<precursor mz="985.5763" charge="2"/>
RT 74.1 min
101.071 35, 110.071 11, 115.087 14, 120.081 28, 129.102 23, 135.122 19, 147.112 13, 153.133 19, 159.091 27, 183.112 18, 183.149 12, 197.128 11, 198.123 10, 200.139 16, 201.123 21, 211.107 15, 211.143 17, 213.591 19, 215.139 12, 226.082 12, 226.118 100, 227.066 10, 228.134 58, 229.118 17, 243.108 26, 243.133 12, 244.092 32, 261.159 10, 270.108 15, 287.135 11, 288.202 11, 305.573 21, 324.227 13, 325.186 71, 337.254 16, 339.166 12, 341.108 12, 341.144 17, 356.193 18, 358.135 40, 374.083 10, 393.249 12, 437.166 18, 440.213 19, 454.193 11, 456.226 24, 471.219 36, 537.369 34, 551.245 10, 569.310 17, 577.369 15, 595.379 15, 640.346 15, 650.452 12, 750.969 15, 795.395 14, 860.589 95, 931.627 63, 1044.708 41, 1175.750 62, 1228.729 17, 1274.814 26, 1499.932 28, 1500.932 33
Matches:
  INQDPQVMLAPLISIALK[Label:13C(6)] | 0.99
Molecular formula: C83[13C]6H154N22O25S | Monoisotopic mass: 1969.1377 Da | Precursor error: +0.2 ppm | Matched intensity: 60% | Cleavages seen: 12 of 17 | Taxon: Mus musculus | Precursor neutral mass: 1969.138 Da | Stretches of unproven order: I1-N2, P5-Q6, P11-L12, S14-I15, A16-L17
Ion assignments: 153.13 (y1) | 337.25 (y3) | 537.37 (y5) | 650.45 (y6) | 860.59 (y8) | 931.63 (y9) | 1044.71 (y10) | 1175.75 (y11) | 1274.81 (y12) | 1499.93 (y14) | 228.13 (b2) | 356.19 (b3) | 471.22 (b4) | 795.40 (b7) | 135.12 (y1-H2O) | 211.11 (b2-NH3) | 339.17 (b3-NH3) | 454.19 (b4-NH3) | 551.25 (b5-NH3) | 200.14 (a2) | 324.23 (int(PLI)) | 325.19 (int(PQV)) | 341.14 (int(QDP)) | 358.14 (int(NQD)) | 440.21 (int(DPQV)) | 456.23 (int(PQVM)) | 569.31 (int(PQVML)) | 595.38 (int(PLISIA)) | 640.35 (int(PQVMLA)) | 101.07 (imm(Q)) | 1500.93 (y14 iso1)

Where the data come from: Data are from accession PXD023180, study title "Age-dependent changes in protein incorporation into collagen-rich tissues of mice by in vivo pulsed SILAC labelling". The sample was taken from Mus musculus. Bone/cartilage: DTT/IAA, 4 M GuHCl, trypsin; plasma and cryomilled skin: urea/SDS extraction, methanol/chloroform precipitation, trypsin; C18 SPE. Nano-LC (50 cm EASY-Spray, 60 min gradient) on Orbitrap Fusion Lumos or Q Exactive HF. Recorded for this sample: treatment: pulsed SILAC heavy lysine diet. enzyme=trypsin. Peptide fragmentation: HCD.